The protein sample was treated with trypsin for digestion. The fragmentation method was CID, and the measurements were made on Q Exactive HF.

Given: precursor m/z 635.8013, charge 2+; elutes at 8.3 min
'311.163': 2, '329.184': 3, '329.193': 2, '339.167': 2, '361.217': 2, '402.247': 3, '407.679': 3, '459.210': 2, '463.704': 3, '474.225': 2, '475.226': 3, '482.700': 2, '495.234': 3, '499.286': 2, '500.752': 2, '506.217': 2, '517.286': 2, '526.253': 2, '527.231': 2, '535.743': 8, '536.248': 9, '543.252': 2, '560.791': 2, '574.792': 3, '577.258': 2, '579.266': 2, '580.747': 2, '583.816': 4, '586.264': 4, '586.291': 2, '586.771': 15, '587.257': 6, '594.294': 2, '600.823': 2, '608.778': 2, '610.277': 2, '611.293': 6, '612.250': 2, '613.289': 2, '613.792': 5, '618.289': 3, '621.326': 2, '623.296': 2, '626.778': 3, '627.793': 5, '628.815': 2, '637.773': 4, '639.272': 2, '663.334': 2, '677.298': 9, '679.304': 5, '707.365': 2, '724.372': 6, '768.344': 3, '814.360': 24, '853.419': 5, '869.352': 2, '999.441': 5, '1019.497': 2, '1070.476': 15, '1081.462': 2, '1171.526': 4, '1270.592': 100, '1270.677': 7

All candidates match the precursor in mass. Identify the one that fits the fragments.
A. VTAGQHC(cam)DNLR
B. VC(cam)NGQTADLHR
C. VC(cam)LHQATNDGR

Pick A, VTAGQHC(cam)DNLR. A count of matched b and y ions gives 12 for A, 2 for B and 2 for C.

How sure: 0.99
Peak identities: 402.247: y(3) +NLR | 677.298: y(5) +C(cam)D | 814.360: y(6) +H | 407.679: y(6)++ | 999.441: y(8) +GQ | 1070.476: y(9) +A | 535.743: y(9)++ | 1171.526: y(10) +T | 586.264: y(10)++ | 329.184: b(4) | 594.294: b(6) +QH | 869.352: b(8) +C(cam)D | 527.231: y(9)-NH3++ | 577.258: y(10)-H2O++ | 1270.592: p | 536.248: y(9)++ isotope